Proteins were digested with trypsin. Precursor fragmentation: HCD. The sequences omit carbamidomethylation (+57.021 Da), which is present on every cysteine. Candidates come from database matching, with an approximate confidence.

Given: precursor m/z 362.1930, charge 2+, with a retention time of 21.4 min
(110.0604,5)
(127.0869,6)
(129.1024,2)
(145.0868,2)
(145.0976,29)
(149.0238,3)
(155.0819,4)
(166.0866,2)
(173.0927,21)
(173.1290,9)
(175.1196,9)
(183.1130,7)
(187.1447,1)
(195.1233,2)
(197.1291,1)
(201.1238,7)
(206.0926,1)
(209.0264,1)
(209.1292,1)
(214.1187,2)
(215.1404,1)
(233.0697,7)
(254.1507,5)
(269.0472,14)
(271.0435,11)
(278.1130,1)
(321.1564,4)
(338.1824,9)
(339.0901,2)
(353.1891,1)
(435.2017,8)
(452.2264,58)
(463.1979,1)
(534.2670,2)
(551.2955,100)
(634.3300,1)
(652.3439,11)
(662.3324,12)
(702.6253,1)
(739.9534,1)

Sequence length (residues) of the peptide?
6 residues in total.

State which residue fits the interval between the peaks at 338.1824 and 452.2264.
Delta = 114.0440; match: asparagine (N) (residue mass 114.0429).

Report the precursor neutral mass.
It is 722.371 Da, since (m/z − 1.00728) × 2 gives that value.

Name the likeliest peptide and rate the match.
ATVNYR
Est. probability: 99%

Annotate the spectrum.
a2 = 145.0976; b2-H2O = 155.0819; b2 = 173.0927; TV-CO internal = 173.1290; y1 = 175.1196; TV-H2O internal = 183.1130; TV internal = 201.1238; VN internal = 214.1187; b3-H2O = 254.1507; NY internal = 278.1130; y2-NH3 = 321.1564; y2 = 338.1824; parent-H2O++ = 353.1891; y3-NH3 = 435.2017; y3 = 452.2264; y4-NH3 = 534.2670; y4 = 551.2955; y5-H2O = 634.3300; y5 = 652.3439